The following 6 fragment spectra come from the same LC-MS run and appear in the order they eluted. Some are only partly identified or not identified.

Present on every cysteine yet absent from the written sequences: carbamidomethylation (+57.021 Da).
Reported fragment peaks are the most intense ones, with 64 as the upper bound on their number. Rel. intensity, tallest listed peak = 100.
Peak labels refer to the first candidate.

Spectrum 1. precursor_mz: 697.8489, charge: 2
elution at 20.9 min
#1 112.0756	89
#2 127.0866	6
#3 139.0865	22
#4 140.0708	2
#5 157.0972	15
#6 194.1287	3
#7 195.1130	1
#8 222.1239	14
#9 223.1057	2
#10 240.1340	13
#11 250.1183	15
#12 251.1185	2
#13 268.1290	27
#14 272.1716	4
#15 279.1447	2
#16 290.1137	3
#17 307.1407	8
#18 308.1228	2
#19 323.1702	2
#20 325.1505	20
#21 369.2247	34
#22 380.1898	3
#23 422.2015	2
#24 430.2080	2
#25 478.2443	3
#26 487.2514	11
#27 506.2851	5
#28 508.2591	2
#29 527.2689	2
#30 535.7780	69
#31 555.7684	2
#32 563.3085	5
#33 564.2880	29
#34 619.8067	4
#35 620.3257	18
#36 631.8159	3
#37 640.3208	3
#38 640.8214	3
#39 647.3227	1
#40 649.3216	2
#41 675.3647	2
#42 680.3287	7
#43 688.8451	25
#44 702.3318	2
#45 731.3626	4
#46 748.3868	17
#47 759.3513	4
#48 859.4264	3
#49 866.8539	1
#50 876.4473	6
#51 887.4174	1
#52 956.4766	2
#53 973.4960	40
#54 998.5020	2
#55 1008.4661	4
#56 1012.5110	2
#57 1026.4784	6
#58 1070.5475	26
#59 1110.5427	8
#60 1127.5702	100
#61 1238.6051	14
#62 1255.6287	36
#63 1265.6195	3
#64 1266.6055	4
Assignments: 272.1716 y2 +RP; 369.2247 y3 +P; 506.2851 y4 +H; 563.3085 y5 +G; 620.3257 y6 +G; 748.3868 y7 +Q; 876.4473 y8 +Q; 973.4960 y9 +P; 487.2514 y9^2; 1070.5475 y10 +P; 535.7780 y10^2; 1127.5702 y11 +G; 564.2880 y11^2; 1255.6287 y12 +Q; 140.0708 b1 +[+42.0106]-P; 268.1290 b2 +Q; 325.1505 b3 +G; 422.2015 b4 +P; 1026.4784 b10; 640.3208 b12^2 +PR; 731.3626 y7-NH3; 430.2080 y8-NH3^2; 956.4766 y9-NH3; 527.2689 y10-NH3^2; 1110.5427 y11-NH3; 1238.6051 y12-NH3; 619.8067 y12-NH3^2; 250.1183 b2-H2O; 307.1407 b3-H2O; 308.1228 b3-NH3; 1008.4661 b10-H2O; 112.0756 a1; 240.1340 a2; 688.8451 prec-H2O^2; 195.1130 int. PP; 323.1702 int. PPQ; 380.1898 int. QGPP; 640.8214 b12^2 isotope
Match: [+42.0106]-PQGPPQQGGHPRP
Confidence: 0.99

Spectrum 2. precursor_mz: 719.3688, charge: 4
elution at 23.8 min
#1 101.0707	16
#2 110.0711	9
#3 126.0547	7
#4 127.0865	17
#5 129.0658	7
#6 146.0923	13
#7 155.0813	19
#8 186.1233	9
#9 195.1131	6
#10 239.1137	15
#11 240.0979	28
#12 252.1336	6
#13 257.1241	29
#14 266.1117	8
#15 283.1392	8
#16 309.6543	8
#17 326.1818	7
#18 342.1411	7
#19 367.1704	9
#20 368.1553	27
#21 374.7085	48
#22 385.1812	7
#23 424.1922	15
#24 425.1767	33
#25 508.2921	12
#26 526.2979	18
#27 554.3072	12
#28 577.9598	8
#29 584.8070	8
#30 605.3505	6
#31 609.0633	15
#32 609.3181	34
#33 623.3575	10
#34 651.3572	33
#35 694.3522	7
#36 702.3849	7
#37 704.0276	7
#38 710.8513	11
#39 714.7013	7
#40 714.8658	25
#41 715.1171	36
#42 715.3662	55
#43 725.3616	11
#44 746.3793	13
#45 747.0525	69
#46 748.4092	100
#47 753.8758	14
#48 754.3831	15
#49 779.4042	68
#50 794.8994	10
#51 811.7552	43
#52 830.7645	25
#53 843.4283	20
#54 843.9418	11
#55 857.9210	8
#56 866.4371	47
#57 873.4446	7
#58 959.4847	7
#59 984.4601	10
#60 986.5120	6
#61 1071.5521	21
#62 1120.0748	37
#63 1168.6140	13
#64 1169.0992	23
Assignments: 554.3072 y5; 651.3572 y6 +P; 326.1818 y6^2; 748.4092 y7 +P; 374.7085 y7^2; 753.8758 y15^2; 866.4371 y17^2 +PQ; 577.9598 y17^3; 1071.5521 y21^2; 714.7013 y21^3; 1120.0748 y22^2 +P; 747.0525 y22^3; 779.4042 y23^3 +P; 811.7552 y24^3 +P; 830.7645 y25^3 +G; 873.4446 y26^3 +Q; 257.1241 b2 +QQ; 385.1812 b3 +Q; 857.9210 y17-NH3^2; 239.1137 b2-H2O; 240.0979 b2-NH3; 367.1704 b3-H2O; 368.1553 b3-NH3; 424.1922 b4-H2O; 425.1767 b4-NH3; 101.0707 a1; 714.8658 prec-H2O^4; 715.1171 prec-NH3^4; 127.0865 int. GP-CO; 155.0813 int. GP; 186.1233 int. GK; 195.1131 int. PP; 252.1336 int. GPP; 283.1392 int. QGP; 110.0711 immonium H; 715.3662 prec-NH3^4 isotope; 754.3831 y15^2 isotope
Match: QQQGPPPPQGKPQGPPQQGGHPPPPQGR
Confidence: 0.90

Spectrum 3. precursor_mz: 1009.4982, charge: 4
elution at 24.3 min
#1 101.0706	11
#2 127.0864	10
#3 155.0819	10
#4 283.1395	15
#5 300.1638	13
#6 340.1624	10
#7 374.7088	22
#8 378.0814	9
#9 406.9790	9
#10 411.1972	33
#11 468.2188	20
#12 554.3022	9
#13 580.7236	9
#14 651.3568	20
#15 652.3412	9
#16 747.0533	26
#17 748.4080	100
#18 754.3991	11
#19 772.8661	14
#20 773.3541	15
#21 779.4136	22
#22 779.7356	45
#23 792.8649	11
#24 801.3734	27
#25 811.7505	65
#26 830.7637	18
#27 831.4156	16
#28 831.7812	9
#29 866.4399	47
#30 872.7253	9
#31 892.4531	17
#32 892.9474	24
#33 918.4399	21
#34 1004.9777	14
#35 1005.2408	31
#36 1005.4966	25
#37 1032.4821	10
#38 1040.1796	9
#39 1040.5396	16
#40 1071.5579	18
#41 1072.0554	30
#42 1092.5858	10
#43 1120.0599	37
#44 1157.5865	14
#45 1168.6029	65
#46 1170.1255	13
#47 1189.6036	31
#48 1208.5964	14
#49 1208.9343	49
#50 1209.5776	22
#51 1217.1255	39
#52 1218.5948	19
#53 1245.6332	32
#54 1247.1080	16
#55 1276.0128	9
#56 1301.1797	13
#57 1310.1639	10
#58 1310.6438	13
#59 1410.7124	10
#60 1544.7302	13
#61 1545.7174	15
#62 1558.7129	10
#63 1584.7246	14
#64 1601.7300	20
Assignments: 554.3022 y5; 651.3568 y6 +P; 748.4080 y7 +P; 374.7088 y7^2; 866.4399 y17^2; 1071.5579 y21^2; 1120.0599 y22^2 +P; 747.0533 y22^3; 1168.6029 y23^2 +P; 779.4136 y23^3; 1217.1255 y24^2 +P; 811.7505 y24^3; 1245.6332 y25^2 +G; 830.7637 y25^3; 1189.6036 y35^3; 1208.5964 y36^3 +G; 155.0819 b2 +GP; 283.1395 b3 +Q; 411.1972 b4 +Q; 468.2188 b5 +G; 918.4399 b9; 1032.4821 b11 +GG; 1544.7302 b15; 1601.7300 b16 +G; 773.3541 b8-NH3; 1584.7246 b16-NH3; 127.0864 a2; 1004.9777 prec-NH3^4; 101.0706 immonium Q; 1072.0554 y21^2 isotope; 1208.9343 y36^3 isotope
Match: GPQQGPPQQGGQQQQGPPPPQGKPQGPPQQGGHPPPPQGR via the M+1 peak
Confidence: 0.50
Other candidates: GPQQGPPQQGGQQQQ[+0.9840]GPPPPQGKPQGPPQQGGHPPPPQGR (0.20); GPQQGPPQQGGQ[+0.9840]QQQGPPPPQGKPQGPPQQGGHPPPPQGR (0.05); GPQQGPPQQGGQQ[+0.9840]QQGPPPPQGKPQGPPQQGGHPPPPQGR (0.05)

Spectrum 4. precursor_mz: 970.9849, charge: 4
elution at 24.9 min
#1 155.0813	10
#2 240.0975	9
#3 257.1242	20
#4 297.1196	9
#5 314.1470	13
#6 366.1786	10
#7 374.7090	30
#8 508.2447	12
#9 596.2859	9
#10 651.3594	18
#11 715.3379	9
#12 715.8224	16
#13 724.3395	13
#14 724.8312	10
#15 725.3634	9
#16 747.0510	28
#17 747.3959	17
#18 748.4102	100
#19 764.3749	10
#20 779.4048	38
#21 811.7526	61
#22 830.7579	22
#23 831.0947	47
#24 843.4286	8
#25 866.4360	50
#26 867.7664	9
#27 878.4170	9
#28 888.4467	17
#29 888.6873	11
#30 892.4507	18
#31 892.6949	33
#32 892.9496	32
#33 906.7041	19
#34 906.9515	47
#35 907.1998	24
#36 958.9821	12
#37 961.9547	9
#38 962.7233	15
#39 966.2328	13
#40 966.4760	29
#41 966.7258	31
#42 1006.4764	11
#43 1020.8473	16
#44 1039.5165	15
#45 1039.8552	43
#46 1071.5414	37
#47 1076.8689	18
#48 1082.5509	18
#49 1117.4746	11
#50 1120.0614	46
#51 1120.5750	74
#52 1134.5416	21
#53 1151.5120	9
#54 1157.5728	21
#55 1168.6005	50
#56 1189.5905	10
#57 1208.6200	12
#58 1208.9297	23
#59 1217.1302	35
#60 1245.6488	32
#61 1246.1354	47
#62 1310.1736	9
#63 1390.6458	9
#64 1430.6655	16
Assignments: 651.3594 y6; 748.4102 y7 +P; 374.7090 y7^2; 725.3634 y14^2; 866.4360 y17^2 +PQG; 958.9821 y19^2 +GK; 1071.5414 y21^2 +PQ; 1120.0614 y22^2 +P; 747.0510 y22^3; 1168.6005 y23^2 +P; 779.4048 y23^3; 1217.1302 y24^2 +P; 811.7526 y24^3; 1245.6488 y25^2 +G; 830.7579 y25^3; 1039.5165 y31^3; 1189.5905 y35^3; 892.4507 y35^4; 1208.6200 y36^3 +G; 906.7041 y36^4; 257.1242 b2 +QQ; 314.1470 b3 +G; 508.2447 b5 +PP; 764.3749 b7 +QQ; 878.4170 b9 +GG; 1006.4764 b10 +Q; 1134.5416 b11 +Q; 1390.6458 b13 +QQ; 240.0975 b2-NH3; 297.1196 b3-NH3; 1430.6655 b14-NH3; 966.2328 prec-H2O^4; 966.4760 prec-NH3^4; 155.0813 int. GP; 831.0947 y25^3 isotope; 892.6949 y35^4 isotope; 892.9496 y35^4 2nd isotope; 906.9515 y36^4 isotope; 907.1998 y36^4 2nd isotope; 966.7258 prec-NH3^4 isotope; 1039.8552 y31^3 isotope
Match: QQGPPQQGGQQQQGPPPPQGKPQGPPQQGGHPPPPQGR via the M+1 peak
Confidence: 0.90

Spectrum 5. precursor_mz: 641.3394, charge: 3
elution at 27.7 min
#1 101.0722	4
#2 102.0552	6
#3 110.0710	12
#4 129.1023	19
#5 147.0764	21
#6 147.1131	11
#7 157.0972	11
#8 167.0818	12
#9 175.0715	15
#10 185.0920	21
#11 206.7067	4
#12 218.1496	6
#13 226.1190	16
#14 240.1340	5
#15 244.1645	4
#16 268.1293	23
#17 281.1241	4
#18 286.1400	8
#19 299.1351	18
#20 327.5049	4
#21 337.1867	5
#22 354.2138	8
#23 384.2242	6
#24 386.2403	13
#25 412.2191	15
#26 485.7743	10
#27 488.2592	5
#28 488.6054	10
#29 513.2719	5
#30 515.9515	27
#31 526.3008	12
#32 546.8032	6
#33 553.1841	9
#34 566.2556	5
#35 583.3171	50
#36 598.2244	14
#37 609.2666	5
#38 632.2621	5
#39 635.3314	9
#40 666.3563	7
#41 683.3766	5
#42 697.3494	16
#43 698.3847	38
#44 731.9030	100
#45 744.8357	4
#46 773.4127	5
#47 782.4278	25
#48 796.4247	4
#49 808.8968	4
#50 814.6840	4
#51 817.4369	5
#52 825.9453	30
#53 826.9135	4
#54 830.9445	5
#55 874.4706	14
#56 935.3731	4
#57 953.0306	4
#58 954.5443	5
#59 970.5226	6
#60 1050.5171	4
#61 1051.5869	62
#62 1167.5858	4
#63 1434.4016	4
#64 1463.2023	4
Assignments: 147.1131 y1 +K; 218.1496 y2 +A; 386.2403 y4 +PA; 698.3847 y7 +PSQ; 954.5443 y9 +QK; 1051.5869 y10 +P; 526.3008 y10^2; 683.3766 y13^2 +SNI; 731.9030 y14^2 +P; 782.4278 y15^2 +T; 825.9453 y16^2 +S; 874.4706 y17^2 +P; 175.0715 b2 +SS; 129.1023 y1-H2O; 583.3171 y6-H2O; 817.4369 y16-NH3^2; 808.8968 b16-NH3^2; 147.0764 a2; 635.3314 prec-H2O^3; 157.0972 int. SP-CO; 167.0818 int. SP-H2O; 185.0920 int. SP; 226.1190 int. PQ; 240.1340 int. PAA; 268.1293 int. PST-H2O; 281.1241 int. PSN-H2O; 286.1400 int. PST; 299.1351 int. PSN; 354.2138 int. PQK; 412.2191 int. PSNI; 666.3563 int. PQKPSQ; 101.0722 immonium Q
Match: SSPSTPSNIPQKPSQPAAK
Confidence: 0.99

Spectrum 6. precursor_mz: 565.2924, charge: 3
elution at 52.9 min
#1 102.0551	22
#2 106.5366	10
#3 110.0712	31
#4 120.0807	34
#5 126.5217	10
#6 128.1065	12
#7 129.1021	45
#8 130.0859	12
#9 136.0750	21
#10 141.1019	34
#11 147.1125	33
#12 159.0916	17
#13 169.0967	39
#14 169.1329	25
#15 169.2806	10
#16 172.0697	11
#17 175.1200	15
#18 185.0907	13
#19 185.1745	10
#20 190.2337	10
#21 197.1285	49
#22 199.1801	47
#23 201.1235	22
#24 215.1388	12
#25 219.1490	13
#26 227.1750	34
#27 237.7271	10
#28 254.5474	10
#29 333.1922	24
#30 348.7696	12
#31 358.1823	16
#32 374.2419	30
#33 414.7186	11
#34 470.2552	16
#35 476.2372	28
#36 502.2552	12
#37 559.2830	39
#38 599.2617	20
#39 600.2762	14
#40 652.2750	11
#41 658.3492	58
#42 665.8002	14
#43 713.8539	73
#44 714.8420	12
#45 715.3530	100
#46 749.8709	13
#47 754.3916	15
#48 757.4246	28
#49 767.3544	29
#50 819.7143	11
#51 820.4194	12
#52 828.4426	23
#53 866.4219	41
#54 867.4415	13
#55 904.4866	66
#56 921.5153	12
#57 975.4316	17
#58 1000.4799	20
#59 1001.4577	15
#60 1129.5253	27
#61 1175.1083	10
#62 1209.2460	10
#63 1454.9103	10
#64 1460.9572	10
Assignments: 147.1125 y1 +K; 333.1922 y2 +W; 470.2552 y3 +H; 715.3530 y6 +GST; 358.1823 y6^2; 828.4426 y7 +L; 414.7186 y7^2; 1000.4799 y9 +GD; 1129.5253 y10 +E; 713.8539 y13^2 +PSL; 476.2372 y13^3; 197.1285 b2 +VP; 866.4219 b9; 129.1021 y1-H2O; 130.0859 y1-NH3; 169.1329 a2; 559.2830 prec-H2O^3; 102.0551 immonium E; 110.0712 immonium H; 159.0916 immonium W
Match: VPAPSLEGDLGSTHWK
Confidence: 0.90

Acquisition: The sample material stems from Homo sapiens. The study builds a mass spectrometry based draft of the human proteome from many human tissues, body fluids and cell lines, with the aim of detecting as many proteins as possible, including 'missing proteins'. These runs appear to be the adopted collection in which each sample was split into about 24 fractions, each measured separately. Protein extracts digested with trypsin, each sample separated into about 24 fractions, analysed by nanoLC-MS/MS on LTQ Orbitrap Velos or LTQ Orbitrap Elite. Tandem mass spectra were obtained by HCD.